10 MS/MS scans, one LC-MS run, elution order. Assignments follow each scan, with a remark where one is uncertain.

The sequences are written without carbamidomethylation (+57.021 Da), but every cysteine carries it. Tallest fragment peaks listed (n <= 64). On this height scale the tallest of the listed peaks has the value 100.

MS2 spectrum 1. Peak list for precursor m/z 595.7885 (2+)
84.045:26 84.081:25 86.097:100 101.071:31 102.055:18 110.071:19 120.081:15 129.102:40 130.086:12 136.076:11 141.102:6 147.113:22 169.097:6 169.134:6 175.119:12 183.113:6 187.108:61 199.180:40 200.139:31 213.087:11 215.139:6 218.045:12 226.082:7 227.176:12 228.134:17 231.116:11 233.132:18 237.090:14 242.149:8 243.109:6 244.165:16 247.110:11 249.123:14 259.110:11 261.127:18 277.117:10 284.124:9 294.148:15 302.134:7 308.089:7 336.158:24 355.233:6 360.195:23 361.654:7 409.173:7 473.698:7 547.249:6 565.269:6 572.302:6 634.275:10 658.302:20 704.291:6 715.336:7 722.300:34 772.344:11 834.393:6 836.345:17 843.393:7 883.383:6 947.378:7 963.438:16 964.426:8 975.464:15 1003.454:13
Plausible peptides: {"ILQNPTDDM(+15.99)K": "99%"}
Explained peaks:
84.045 26 imm. Q-17
84.081 25 imm. K-17
86.097 100 imm. L/I
101.071 31 imm. Q
102.055 18 n/a
110.071 19 n/a
120.081 15 n/a
129.102 40 y_1-18
130.086 12 y_1-17
136.076 11 n/a
141.102 6 n/a
147.113 22 y_1
169.097 6 n/a
169.134 6 n/a
175.119 12 n/a
183.113 6 n/a
187.108 61 n/a
199.180 40 a_2
200.139 31 n/a
213.087 11 n/a
215.139 6 n/a
218.045 12 n/a
226.082 7 n/a
227.176 12 b_2
228.134 17 n/a
231.116 11 n/a
233.132 18 n/a
237.090 14 n/a
242.149 8 n/a
243.109 6 n/a
244.165 16 n/a
247.110 11 n/a
249.123 14 n/a
259.110 11 n/a
261.127 18 n/a
277.117 10 y_2-17
284.124 9 n/a
294.148 15 y_2
302.134 7 n/a
308.089 7 n/a
336.158 24 n/a
355.233 6 b_3
360.195 23 n/a
361.654 7 y_6(2+)
409.173 7 y_3
473.698 7 y_8-18(2+)
547.249 6 n/a
565.269 6 n/a
572.302 6 n/a
634.275 10 n/a
658.302 20 y_6-64
704.291 6 y_6-18
715.336 7 n/a
722.300 34 y_6
772.344 11 y_7-64
834.393 6 n/a
836.345 17 y_7
843.393 7 n/a
883.383 6 n/a
947.378 7 y_8-17
963.438 16 n/a
964.426 8 n/a
975.464 15 n/a
1003.454 13 n/a
Likely interfering peptide: NIETVSGEEGR, charge 2, m/z 595.79; its peaks: 175.119 is y_1, 228.134 is b_2, 547.249 is y_5, 634.275 is y_6, 834.393 is y_8, 963.438 is y_9

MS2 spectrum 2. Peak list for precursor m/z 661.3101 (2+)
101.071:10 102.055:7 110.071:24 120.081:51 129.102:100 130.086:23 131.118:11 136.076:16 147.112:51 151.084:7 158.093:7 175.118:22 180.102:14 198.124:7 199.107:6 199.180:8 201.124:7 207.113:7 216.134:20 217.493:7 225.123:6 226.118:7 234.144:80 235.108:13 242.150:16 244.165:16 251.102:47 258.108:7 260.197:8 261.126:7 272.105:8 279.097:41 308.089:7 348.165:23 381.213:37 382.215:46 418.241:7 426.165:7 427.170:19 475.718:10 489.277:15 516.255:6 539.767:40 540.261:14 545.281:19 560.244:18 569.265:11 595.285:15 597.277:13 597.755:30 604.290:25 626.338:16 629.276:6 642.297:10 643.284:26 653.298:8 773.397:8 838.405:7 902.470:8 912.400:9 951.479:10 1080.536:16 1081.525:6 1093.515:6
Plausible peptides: {"KEEDVSEVGDSK": "60%"}
Explained peaks:
101.071 10 n/a
102.055 7 imm. E
110.071 24 n/a
120.081 51 n/a
129.102 100 y_1-18
130.086 23 y_1-17
131.118 11 n/a
136.076 16 n/a
147.112 51 y_1
151.084 7 n/a
158.093 7 n/a
175.118 22 n/a
180.102 14 n/a
198.124 7 n/a
199.107 6 n/a
199.180 8 n/a
201.124 7 n/a
207.113 7 n/a
216.134 20 y_2-18
217.493 7 n/a
225.123 6 n/a
226.118 7 n/a
234.144 80 y_2
235.108 13 n/a
242.150 16 n/a
244.165 16 n/a
251.102 47 n/a
258.108 7 n/a
260.197 8 n/a
261.126 7 n/a
272.105 8 n/a
279.097 41 n/a
308.089 7 n/a
348.165 23 n/a
381.213 37 n/a
382.215 46 n/a
418.241 7 n/a
426.165 7 n/a
427.170 19 n/a
475.718 10 n/a
489.277 15 n/a
516.255 6 n/a
539.767 40 n/a
540.261 14 n/a
545.281 19 n/a
560.244 18 n/a
569.265 11 n/a
595.285 15 n/a
597.277 13 n/a
597.755 30 n/a
604.290 25 n/a
626.338 16 n/a
629.276 6 n/a
642.297 10 n/a
643.284 26 n/a
653.298 8 n/a
773.397 8 n/a
838.405 7 n/a
902.470 8 n/a
912.400 9 n/a
951.479 10 n/a
1080.536 16 n/a
1081.525 6 n/a
1093.515 6 n/a

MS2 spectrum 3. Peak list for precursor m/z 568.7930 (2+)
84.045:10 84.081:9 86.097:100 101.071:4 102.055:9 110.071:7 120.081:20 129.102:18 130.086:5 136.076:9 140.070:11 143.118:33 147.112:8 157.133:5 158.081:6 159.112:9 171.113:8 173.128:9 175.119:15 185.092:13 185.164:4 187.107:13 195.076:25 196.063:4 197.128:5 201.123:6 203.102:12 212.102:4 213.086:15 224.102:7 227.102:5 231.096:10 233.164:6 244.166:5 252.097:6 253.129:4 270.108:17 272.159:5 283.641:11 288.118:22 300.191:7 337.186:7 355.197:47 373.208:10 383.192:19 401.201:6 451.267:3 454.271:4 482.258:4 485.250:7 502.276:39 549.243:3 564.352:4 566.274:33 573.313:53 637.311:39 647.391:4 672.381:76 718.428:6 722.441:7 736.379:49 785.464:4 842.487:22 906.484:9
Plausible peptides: {"ETGIVAPFM(+15.99)R": "99%"}
Explained peaks:
84.045 10 imm. E-18
84.081 9 n/a
86.097 100 imm. L/I
101.071 4 n/a
102.055 9 a_1
110.071 7 n/a
120.081 20 imm. F
129.102 18 n/a
130.086 5 n/a
136.076 9 n/a
140.070 11 n/a
143.118 33 n/a
147.112 8 n/a
157.133 5 n/a
158.081 6 n/a
159.112 9 n/a
171.113 8 n/a
173.128 9 n/a
175.119 15 y_1
185.092 13 n/a
185.164 4 n/a
187.107 13 n/a
195.076 25 n/a
196.063 4 n/a
197.128 5 n/a
201.123 6 n/a
203.102 12 a_2
212.102 4 n/a
213.086 15 b_2-18
224.102 7 n/a
227.102 5 n/a
231.096 10 b_2
233.164 6 n/a
244.166 5 n/a
252.097 6 n/a
253.129 4 n/a
270.108 17 b_3-18
272.159 5 int(TGI)
283.641 11 n/a
288.118 22 b_3
300.191 7 n/a
337.186 7 n/a
355.197 47 n/a
373.208 10 a_4
383.192 19 b_4-18
401.201 6 b_4
451.267 3 n/a
454.271 4 n/a
482.258 4 b_5-18
485.250 7 n/a
502.276 39 y_4-64
549.243 3 y_4-17
564.352 4 n/a
566.274 33 y_4
573.313 53 y_5-64
637.311 39 y_5
647.391 4 n/a
672.381 76 y_6-64
718.428 6 n/a
722.441 7 n/a
736.379 49 y_6
785.464 4 y_7-64
842.487 22 y_8-64
906.484 9 y_8

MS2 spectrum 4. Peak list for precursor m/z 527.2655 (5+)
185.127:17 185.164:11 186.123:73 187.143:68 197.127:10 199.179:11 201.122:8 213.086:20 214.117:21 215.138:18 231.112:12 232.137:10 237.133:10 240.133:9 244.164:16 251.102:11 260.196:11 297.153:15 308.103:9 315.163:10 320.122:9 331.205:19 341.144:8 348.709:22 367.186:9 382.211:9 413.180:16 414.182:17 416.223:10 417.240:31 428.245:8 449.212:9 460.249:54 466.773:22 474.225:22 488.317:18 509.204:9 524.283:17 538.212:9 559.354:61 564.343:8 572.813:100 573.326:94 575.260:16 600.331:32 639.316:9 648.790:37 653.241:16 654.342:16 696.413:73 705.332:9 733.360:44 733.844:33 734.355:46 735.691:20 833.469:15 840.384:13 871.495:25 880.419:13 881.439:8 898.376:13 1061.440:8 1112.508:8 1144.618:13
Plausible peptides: {"NVTIWGNHSSTQYPDVHHAIVTR": "99%"}
Explained peaks:
185.127 17 n/a
185.164 11 n/a
186.123 73 a_2
187.143 68 n/a
197.127 10 n/a
199.179 11 n/a
201.122 8 n/a
213.086 20 n/a
214.117 21 b_2
215.138 18 n/a
231.112 12 n/a
232.137 10 n/a
237.133 10 n/a
240.133 9 n/a
244.164 16 n/a
251.102 11 n/a
260.196 11 n/a
297.153 15 b_3-18
308.103 9 n/a
315.163 10 b_3
320.122 9 n/a
331.205 19 n/a
341.144 8 n/a
348.709 22 y_6(2+)
367.186 9 n/a
382.211 9 y_10(3+)
413.180 16 int(HSST)
414.182 17 n/a
416.223 10 n/a
417.240 31 y_7(2+)
428.245 8 b_4
449.212 9 int(PDVH)
460.249 54 n/a
466.773 22 y_8(2+)
474.225 22 n/a
488.317 18 y_4
509.204 9 n/a
524.283 17 y_9(2+)
538.212 9 n/a
559.354 61 y_5
564.343 8 n/a
572.813 100 y_10(2+)
573.326 94 n/a
575.260 16 n/a
600.331 32 n/a
639.316 9 n/a
648.790 37 n/a
653.241 16 n/a
654.342 16 y_11(2+)
696.413 73 y_6
705.332 9 n/a
733.360 44 n/a
733.844 33 n/a
734.355 46 n/a
735.691 20 y_19(3+)
833.469 15 y_7
840.384 13 n/a
871.495 25 n/a
880.419 13 n/a
881.439 8 n/a
898.376 13 n/a
1061.440 8 n/a
1112.508 8 n/a
1144.618 13 y_10

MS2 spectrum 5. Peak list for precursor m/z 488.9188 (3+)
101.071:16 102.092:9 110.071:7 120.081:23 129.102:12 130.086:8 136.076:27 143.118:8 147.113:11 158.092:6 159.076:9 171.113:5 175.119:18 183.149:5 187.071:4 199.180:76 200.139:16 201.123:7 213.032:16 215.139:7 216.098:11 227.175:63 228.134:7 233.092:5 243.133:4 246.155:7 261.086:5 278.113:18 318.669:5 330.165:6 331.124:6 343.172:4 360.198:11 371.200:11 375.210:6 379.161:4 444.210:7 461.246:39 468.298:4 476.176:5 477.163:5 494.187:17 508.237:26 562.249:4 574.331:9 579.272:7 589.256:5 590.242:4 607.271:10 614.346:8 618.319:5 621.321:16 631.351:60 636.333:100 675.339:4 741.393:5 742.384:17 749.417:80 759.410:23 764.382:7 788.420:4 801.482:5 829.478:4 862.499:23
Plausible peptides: {"YNTDIVQGLTNAR": "99%"}
Explained peaks:
101.071 16 imm. Q
102.092 9 n/a
110.071 7 n/a
120.081 23 n/a
129.102 12 n/a
130.086 8 n/a
136.076 27 imm. Y
143.118 8 n/a
147.113 11 n/a
158.092 6 y_1-17
159.076 9 n/a
171.113 5 n/a
175.119 18 y_1
183.149 5 n/a
187.071 4 n/a
199.180 76 n/a
200.139 16 n/a
201.123 7 n/a
213.032 16 n/a
215.139 7 n/a
216.098 11 n/a
227.175 63 n/a
228.134 7 n/a
233.092 5 n/a
243.133 4 n/a
246.155 7 y_2
261.086 5 b_2-17
278.113 18 b_2
318.669 5 n/a
330.165 6 int(TDI)
331.124 6 int(NTD)
343.172 4 y_3-17
360.198 11 y_3
371.200 11 y_7-18(2+)
375.210 6 n/a
379.161 4 b_3
444.210 7 int(NTDI)
461.246 39 y_4
468.298 4 n/a
476.176 5 b_4-18
477.163 5 b_4-17
494.187 17 b_4
508.237 26 n/a
562.249 4 n/a
574.331 9 y_5
579.272 7 n/a
589.256 5 b_5-18
590.242 4 b_5-17
607.271 10 b_5
614.346 8 n/a
618.319 5 n/a
621.321 16 n/a
631.351 60 y_6
636.333 100 n/a
675.339 4 n/a
741.393 5 y_7-18
742.384 17 y_7-17
749.417 80 n/a
759.410 23 y_7
764.382 7 n/a
788.420 4 n/a
801.482 5 n/a
829.478 4 n/a
862.499 23 n/a

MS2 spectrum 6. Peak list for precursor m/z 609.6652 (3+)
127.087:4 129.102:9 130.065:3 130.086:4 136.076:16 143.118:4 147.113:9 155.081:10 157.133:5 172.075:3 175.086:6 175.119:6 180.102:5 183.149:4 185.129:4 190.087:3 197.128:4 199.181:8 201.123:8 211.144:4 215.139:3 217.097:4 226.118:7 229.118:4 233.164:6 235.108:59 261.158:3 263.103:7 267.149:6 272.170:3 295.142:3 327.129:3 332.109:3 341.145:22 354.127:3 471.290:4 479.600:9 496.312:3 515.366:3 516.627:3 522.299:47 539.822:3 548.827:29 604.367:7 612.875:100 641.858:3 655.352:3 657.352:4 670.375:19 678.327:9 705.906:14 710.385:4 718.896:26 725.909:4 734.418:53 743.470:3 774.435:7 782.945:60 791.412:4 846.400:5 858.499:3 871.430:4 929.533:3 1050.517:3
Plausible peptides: {"DFPGADPLRDVEVLRK": "99%"}
Explained peaks:
127.087 4 int(PG-28)
129.102 9 y_1-18
130.065 3 n/a
130.086 4 y_1-17
136.076 16 n/a
143.118 4 n/a
147.113 9 y_1
155.081 10 int(PG)
157.133 5 n/a
172.075 3 n/a
175.086 6 n/a
175.119 6 n/a
180.102 5 n/a
183.149 4 int(PL-28)
185.129 4 n/a
190.087 3 n/a
197.128 4 n/a
199.181 8 n/a
201.123 8 int(VE-28)
211.144 4 int(PL)
215.139 3 n/a
217.097 4 n/a
226.118 7 int(PGA)
229.118 4 int(VE)
233.164 6 n/a
235.108 59 a_2
261.158 3 n/a
263.103 7 b_2
267.149 6 n/a
272.170 3 n/a
295.142 3 n/a
327.129 3 n/a
332.109 3 n/a
341.145 22 int(PGAD)
354.127 3 n/a
471.290 4 n/a
479.600 9 n/a
496.312 3 n/a
515.366 3 y_4
516.627 3 n/a
522.299 47 y_14(3+)
539.822 3 n/a
548.827 29 n/a
604.367 7 y_10-17(2+)
612.875 100 y_10(2+)
641.858 3 n/a
655.352 3 n/a
657.352 4 n/a
670.375 19 n/a
678.327 9 n/a
705.906 14 y_12(2+)
710.385 4 int(PLRDVE)
718.896 26 n/a
725.909 4 y_13-17(2+)
734.418 53 y_13(2+)
743.470 3 y_6
774.435 7 y_14-17(2+)
782.945 60 y_14(2+)
791.412 4 n/a
846.400 5 n/a
858.499 3 y_7
871.430 4 n/a
929.533 3 n/a
1050.517 3 n/a

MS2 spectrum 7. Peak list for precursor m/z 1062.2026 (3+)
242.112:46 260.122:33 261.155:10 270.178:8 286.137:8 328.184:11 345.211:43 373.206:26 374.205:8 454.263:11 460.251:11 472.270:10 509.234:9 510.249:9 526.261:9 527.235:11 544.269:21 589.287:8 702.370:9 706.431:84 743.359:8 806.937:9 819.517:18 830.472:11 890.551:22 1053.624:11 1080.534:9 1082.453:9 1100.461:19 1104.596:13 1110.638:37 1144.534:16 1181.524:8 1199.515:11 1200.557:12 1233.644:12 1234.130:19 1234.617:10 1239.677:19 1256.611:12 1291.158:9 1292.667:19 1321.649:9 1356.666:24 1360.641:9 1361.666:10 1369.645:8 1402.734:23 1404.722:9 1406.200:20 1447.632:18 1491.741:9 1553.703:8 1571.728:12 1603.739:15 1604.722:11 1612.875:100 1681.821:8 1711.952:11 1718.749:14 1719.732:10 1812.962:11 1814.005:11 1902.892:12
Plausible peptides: {"AASSNLIQGDIIVAIDGVSTDGM(+15.99)THLEAQNK": "90%"}
Explained peaks:
242.112 46 n/a
260.122 33 n/a
261.155 10 y_2
270.178 8 n/a
286.137 8 n/a
328.184 11 n/a
345.211 43 n/a
373.206 26 n/a
374.205 8 n/a
454.263 11 n/a
460.251 11 y_4
472.270 10 n/a
509.234 9 n/a
510.249 9 n/a
526.261 9 b_6-18
527.235 11 b_6-17
544.269 21 b_6
589.287 8 y_5
702.370 9 y_6
706.431 84 n/a
743.359 8 n/a
806.937 9 n/a
819.517 18 n/a
830.472 11 n/a
890.551 22 n/a
1053.624 11 n/a
1080.534 9 y_10-64
1082.453 9 n/a
1100.461 19 n/a
1104.596 13 n/a
1110.638 37 n/a
1144.534 16 y_10
1181.524 8 n/a
1199.515 11 n/a
1200.557 12 n/a
1233.644 12 n/a
1234.130 19 n/a
1234.617 10 n/a
1239.677 19 n/a
1256.611 12 n/a
1291.158 9 n/a
1292.667 19 n/a
1321.649 9 n/a
1356.666 24 n/a
1360.641 9 y_12
1361.666 10 n/a
1369.645 8 n/a
1402.734 23 n/a
1404.722 9 n/a
1406.200 20 n/a
1447.632 18 y_13
1491.741 9 n/a
1553.703 8 n/a
1571.728 12 n/a
1603.739 15 y_15
1604.722 11 n/a
1612.875 100 n/a
1681.821 8 n/a
1711.952 11 n/a
1718.749 14 y_16
1719.732 10 n/a
1812.962 11 n/a
1814.005 11 n/a
1902.892 12 y_18
Likely interfering peptide: TTGIVMDSGDGVTHTVPIYEGYALPHAILR, charge 3, m/z 1061.88; its peaks: 260.122 is b_3, 373.206 is b_4, 706.431 is y_6, 819.517 is y_7, 890.551 is y_8, 1110.638 is y_10, 1239.677 is y_11, 1402.734 is y_12, 1571.728 is b_16, 1612.875 is y_14, 1711.952 is y_15

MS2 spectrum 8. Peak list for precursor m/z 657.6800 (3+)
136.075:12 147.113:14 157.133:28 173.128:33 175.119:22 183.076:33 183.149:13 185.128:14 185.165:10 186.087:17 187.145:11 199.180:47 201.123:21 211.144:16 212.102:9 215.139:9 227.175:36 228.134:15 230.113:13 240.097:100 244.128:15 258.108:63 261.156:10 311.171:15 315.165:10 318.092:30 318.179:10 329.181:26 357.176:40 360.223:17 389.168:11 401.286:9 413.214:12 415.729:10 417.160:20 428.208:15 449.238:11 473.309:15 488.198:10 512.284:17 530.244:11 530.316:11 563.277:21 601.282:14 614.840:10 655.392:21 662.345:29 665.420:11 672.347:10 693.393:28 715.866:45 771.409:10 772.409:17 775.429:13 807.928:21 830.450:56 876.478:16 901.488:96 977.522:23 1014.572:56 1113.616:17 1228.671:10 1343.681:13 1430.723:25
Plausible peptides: {"(+42.01)-ASGVAISDDVIAHYELIR": "99%"}
Explained peaks:
136.075 12 imm. Y
147.113 14 n/a
157.133 28 int(AI-28)
173.128 33 int(IS-28)
175.119 22 y_1
183.076 33 b_2-18
183.149 13 n/a
185.128 14 int(AI)
185.165 10 n/a
186.087 17 n/a
187.145 11 n/a
199.180 47 n/a
201.123 21 int(IS)
211.144 16 n/a
212.102 9 n/a
215.139 9 n/a
227.175 36 n/a
228.134 15 int(GVA)
230.113 13 a_3
240.097 100 b_3-18
244.128 15 int(SGV)
258.108 63 b_3
261.156 10 n/a
311.171 15 n/a
315.165 10 int(SGVA)
318.092 30 int(SDD)
318.179 10 n/a
329.181 26 a_4
357.176 40 b_4
360.223 17 n/a
389.168 11 n/a
401.286 9 y_3
413.214 12 n/a
415.729 10 y_6(2+)
417.160 20 int(SDDV)
428.208 15 n/a
449.238 11 n/a
473.309 15 n/a
488.198 10 n/a
512.284 17 n/a
530.244 11 n/a
530.316 11 n/a
563.277 21 n/a
601.282 14 n/a
614.840 10 y_10(2+)
655.392 21 n/a
662.345 29 n/a
665.420 11 n/a
672.347 10 y_11(2+)
693.393 28 y_5
715.866 45 y_12(2+)
771.409 10 n/a
772.409 17 y_13(2+)
775.429 13 n/a
807.928 21 y_14(2+)
830.450 56 y_6
876.478 16 n/a
901.488 96 y_7
977.522 23 n/a
1014.572 56 y_8
1113.616 17 n/a
1228.671 10 y_10
1343.681 13 y_11
1430.723 25 y_12
Likely interfering peptide: LLEPLVTQVTTLVNTSNK, charge 3, m/z 657.38; its peaks: 147.113 is y_1, 227.175 is b_2, 261.156 is y_2, 449.238 is y_4, 563.277 is y_5, 662.345 is y_6, 665.420 is b_6, 775.429 is y_7, 876.478 is y_8, 977.522 is y_9

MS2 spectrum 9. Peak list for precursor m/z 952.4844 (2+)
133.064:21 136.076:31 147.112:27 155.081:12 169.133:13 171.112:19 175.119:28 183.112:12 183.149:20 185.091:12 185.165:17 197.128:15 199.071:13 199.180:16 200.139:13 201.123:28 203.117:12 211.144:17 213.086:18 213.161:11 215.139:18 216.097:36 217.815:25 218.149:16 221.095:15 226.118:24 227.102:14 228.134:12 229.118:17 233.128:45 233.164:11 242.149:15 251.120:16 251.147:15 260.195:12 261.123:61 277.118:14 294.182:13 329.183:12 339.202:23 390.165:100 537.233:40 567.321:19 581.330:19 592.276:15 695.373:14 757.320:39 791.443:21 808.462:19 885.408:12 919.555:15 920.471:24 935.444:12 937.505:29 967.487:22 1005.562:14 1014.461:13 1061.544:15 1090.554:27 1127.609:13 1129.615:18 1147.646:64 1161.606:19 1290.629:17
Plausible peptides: {"NNKPQLLEPIPYEFMA": "90%"}
Explained peaks:
133.064 21 n/a
136.076 31 imm. Y
147.112 27 n/a
155.081 12 n/a
169.133 13 n/a
171.112 19 n/a
175.119 28 n/a
183.112 12 n/a
183.149 20 n/a
185.091 12 n/a
185.165 17 n/a
197.128 15 n/a
199.071 13 n/a
199.180 16 n/a
200.139 13 n/a
201.123 28 n/a
203.117 12 n/a
211.144 17 n/a
213.086 18 n/a
213.161 11 n/a
215.139 18 n/a
216.097 36 n/a
217.815 25 n/a
218.149 16 n/a
221.095 15 y_2
226.118 24 n/a
227.102 14 n/a
228.134 12 n/a
229.118 17 n/a
233.128 45 n/a
233.164 11 n/a
242.149 15 n/a
251.120 16 n/a
251.147 15 n/a
260.195 12 n/a
261.123 61 n/a
277.118 14 n/a
294.182 13 n/a
329.183 12 n/a
339.202 23 int(PQL)
390.165 100 int(PYE)
537.233 40 int(PYEF)
567.321 19 n/a
581.330 19 int(PQLLE)
592.276 15 n/a
695.373 14 b_6
757.320 39 y_6
791.443 21 b_7-17
808.462 19 b_7
885.408 12 n/a
919.555 15 n/a
920.471 24 b_8-17
935.444 12 n/a
937.505 29 b_8
967.487 22 n/a
1005.562 14 n/a
1014.461 13 n/a
1061.544 15 n/a
1090.554 27 n/a
1127.609 13 n/a
1129.615 18 n/a
1147.646 64 b_10
1161.606 19 n/a
1290.629 17 n/a

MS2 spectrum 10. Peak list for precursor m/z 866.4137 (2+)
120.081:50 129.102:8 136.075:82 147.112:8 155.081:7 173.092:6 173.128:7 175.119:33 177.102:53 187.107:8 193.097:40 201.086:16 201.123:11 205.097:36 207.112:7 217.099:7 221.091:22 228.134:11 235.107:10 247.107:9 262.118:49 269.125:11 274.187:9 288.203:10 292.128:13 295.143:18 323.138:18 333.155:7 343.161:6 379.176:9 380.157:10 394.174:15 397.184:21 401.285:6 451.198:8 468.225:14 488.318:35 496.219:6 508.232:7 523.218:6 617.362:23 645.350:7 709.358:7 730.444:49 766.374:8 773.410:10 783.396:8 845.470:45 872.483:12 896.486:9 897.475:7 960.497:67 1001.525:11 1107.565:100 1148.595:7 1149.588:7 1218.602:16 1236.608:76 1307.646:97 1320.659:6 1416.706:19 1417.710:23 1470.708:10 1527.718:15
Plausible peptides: {"GFGYAEFDDIESLLR": "99%"}
Explained peaks:
120.081 50 imm. F
129.102 8 n/a
136.075 82 imm. Y
147.112 8 n/a
155.081 7 n/a
173.092 6 int(AE-28)
173.128 7 int(SL-28)
175.119 33 y_1
177.102 53 a_2
187.107 8 n/a
193.097 40 int(GY-28)
201.086 16 int(AE)
201.123 11 int(SL)
205.097 36 b_2
207.112 7 int(YA-28)
217.099 7 n/a
221.091 22 int(GY)
228.134 11 n/a
235.107 10 int(YA)
247.107 9 n/a
262.118 49 b_3
269.125 11 n/a
274.187 9 n/a
288.203 10 y_2
292.128 13 int(GYA)
295.143 18 n/a
323.138 18 n/a
333.155 7 n/a
343.161 6 n/a
379.176 9 n/a
380.157 10 n/a
394.174 15 n/a
397.184 21 n/a
401.285 6 y_3
451.198 8 n/a
468.225 14 a_5
488.318 35 y_4
496.219 6 b_5
508.232 7 n/a
523.218 6 n/a
617.362 23 y_5
645.350 7 n/a
709.358 7 n/a
730.444 49 y_6
766.374 8 n/a
773.410 10 n/a
783.396 8 n/a
845.470 45 y_7
872.483 12 n/a
896.486 9 n/a
897.475 7 n/a
960.497 67 y_8
1001.525 11 n/a
1107.565 100 y_9
1148.595 7 n/a
1149.588 7 n/a
1218.602 16 y_10-18
1236.608 76 y_10
1307.646 97 y_11
1320.659 6 n/a
1416.706 19 n/a
1417.710 23 n/a
1470.708 10 y_12
1527.718 15 y_13
Likely interfering peptide: INNVIDNLIVAPGNFEVQIEEVR, charge 3, m/z 865.80; its peaks: 228.134 is b_2, 274.187 is y_2, 773.410 is y_6, 783.396 is b_7, 872.483 is y_7, 896.486 is b_8, 1001.525 is y_8, 1148.595 is y_9, 1416.706 is y_12

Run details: Taxon: Danio rerio. TCA precipitation, PreOmics iST tryptic digestion, C18 nanoLC (180 min gradient), Q Exactive Plus DDA top10 positive mode, label-free spectral counts. Experimental condition: material: whole brain homogenate. Proteins were subjected to digestion with trypsin.